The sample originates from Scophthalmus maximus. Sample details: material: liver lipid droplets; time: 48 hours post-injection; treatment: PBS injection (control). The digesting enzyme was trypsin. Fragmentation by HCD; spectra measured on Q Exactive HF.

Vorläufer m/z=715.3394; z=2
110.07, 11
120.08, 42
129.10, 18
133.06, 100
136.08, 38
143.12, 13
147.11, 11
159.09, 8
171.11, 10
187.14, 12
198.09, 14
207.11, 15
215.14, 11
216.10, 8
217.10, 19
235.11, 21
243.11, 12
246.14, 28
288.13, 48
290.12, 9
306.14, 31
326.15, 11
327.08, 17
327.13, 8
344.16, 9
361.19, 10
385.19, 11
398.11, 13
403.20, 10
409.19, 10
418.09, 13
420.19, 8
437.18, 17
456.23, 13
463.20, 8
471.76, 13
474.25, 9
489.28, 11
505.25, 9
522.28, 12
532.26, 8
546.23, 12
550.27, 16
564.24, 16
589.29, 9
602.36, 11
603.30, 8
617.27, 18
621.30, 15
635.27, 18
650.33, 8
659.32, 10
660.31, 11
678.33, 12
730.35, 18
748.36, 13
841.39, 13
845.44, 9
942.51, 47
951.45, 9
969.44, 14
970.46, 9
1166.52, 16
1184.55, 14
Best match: FSAMLAGYQNTIN
Confidence: 99%
Other candidates: none
Modifications: none | Molecular formula: C63H96N16O20S | Monoisotopic mass: 1428.6708 Da | Share of listed intensity explained: 60% | Bond coverage: 10 of 12 | Precursor neutral mass: 1428.664 Da | Termini: one end was not made by the enzyme
Matched peaks: 133.06 (y(1)), 246.14 (y(2)), 589.29 (y(5)), 235.11 (b(2)), 306.14 (b(3)), 437.18 (b(4)), 550.27 (b(5)), 621.30 (b(6)), 678.33 (b(7)), 841.39 (b(8)), 969.44 (b(9)), 1184.55 (b(11)), 217.10 (b(2)-H2O), 288.13 (b(3)-H2O), 532.26 (b(5)-H2O), 603.30 (b(6)-H2O), 660.31 (b(7)-H2O), 951.45 (b(9)-H2O), 1166.52 (b(11)-H2O), 207.11 (a(2)), 409.19 (a(4)), 650.33 (a(7)), 187.14 (int TI-CO), 198.09 (int NT-H2O), 215.14 (int TI), 216.10 (int NT), 243.11 (int QN), 290.12 (int SAM), 326.15 (int QNT-H2O), 344.16 (int QNT), 420.19 (int AGYQ), 120.08 (imm F), 136.08 (imm Y)